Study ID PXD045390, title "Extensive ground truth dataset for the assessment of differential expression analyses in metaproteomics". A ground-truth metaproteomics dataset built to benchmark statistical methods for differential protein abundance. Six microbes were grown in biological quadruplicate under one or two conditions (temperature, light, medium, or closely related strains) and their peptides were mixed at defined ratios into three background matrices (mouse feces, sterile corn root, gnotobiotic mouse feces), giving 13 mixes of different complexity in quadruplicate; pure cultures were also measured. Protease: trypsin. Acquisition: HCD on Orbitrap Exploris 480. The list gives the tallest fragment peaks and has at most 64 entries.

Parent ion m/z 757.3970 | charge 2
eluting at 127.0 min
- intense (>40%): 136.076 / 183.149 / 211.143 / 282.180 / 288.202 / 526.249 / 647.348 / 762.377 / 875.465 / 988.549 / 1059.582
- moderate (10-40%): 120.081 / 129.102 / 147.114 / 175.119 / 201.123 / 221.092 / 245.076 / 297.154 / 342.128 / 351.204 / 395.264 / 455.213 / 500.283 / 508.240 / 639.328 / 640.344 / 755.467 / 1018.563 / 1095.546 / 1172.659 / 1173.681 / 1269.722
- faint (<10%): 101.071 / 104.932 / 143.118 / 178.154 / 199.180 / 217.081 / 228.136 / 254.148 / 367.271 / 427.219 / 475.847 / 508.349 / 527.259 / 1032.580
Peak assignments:
175.119 → y1
288.202 → y2
500.283 → y4
647.348 → y5
762.377 → y6
875.465 → y7
988.549 → y8
1059.582 → y9
1172.659 → y10
1269.722 → y11
245.076 → b2
342.128 → b3
455.213 → b4
526.249 → b5
639.328 → b6
508.240 → b5-H2O
217.081 → a2
427.219 → a4
183.149 → internal PL-CO
211.143 → internal PL
282.180 → internal PLA
395.264 → internal PLAI
508.349 → internal PLAIL
120.081 → imm. F
Peptide candidates:
  DEPLAILDFPDIR: firm
Formula: C69H108N16O22 | Theoretical neutral mass: 1512.7824 Da | Error: -2.0 ppm | Matched intensity: 75% | Bonds covered: 10 of 12 | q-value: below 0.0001 | Neutral mass: 1512.779 Da